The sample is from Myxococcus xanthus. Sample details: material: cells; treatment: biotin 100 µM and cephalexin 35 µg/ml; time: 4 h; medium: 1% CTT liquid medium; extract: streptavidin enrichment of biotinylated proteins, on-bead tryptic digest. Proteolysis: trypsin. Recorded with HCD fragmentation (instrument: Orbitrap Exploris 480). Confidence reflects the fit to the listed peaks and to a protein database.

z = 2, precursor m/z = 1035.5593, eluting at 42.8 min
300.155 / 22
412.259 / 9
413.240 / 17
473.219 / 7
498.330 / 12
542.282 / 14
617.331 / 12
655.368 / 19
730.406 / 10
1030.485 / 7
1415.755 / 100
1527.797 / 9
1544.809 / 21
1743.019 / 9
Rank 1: LGELLEPGDFVGLIGDLGAGK
Match confidence: probable, 90%
Elemental formula: C94H152N22O30
Monoisotopic mass: 2069.1045 Da
Mass error: -0.2 ppm
Backbone bonds with an ion: 6 of 20
Precursor neutral mass: 2069.104 Da
Order not shown by the fragments: L1-E3, P7-L13, G15-K21
Peaks accounted for: 300.155 b(3), 413.240 b(4), 617.331 y(7), 655.368 b(6), 730.406 y(8), 1415.755 y(15), 1527.797 y(16)-NH3, 1544.809 y(16)